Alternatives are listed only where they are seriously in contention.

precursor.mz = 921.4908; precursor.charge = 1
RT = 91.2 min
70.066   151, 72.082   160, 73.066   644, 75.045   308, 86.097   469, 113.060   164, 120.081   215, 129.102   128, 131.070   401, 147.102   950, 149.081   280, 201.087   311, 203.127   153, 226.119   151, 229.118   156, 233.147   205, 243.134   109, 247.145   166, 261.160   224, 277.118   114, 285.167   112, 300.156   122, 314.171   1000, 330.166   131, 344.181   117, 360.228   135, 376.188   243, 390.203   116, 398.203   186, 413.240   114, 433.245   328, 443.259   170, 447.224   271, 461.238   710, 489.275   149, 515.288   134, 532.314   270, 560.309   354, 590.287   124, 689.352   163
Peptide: AELFVETI
Match confidence: secure, 99%
Modified residues: none; Molecular formula: C43H68N8O14; Share of listed intensity explained: 49%; Protein: DNA polymerase epsilon subunit 4 (POLE4, Q9NR33); Position in protein: 71-78; Organism: Homo sapiens; Observed mass: 920.484 Da; Order not shown by the fragments: A1-E2, T7-I8
Interpreted peaks:
72.082 imm V
86.097 imm L/I
120.081 imm F
201.087 b2
233.147 y2
314.171 b3
330.166 int. VET
344.181 y3-H2O
360.228 int. LFV
376.188 int. FVE
390.203 int. ELF
433.245 a4
461.238 b4
489.275 int. ELFV
532.314 a5
560.309 b5
689.352 b6

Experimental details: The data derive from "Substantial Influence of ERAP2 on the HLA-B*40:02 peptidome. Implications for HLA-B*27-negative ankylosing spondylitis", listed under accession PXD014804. Organism: Homo sapiens. Recorded for this sample: strain: HMy2.C1R transfected with HLA-B*40:02; material: B lymphoblastoid cells; extract: HLA class I-bound peptides (W6/32 immunoaffinity, acid elution). No protease digestion was performed before the peptides were measured. Recorded with HCD fragmentation (instrument: Q Exactive).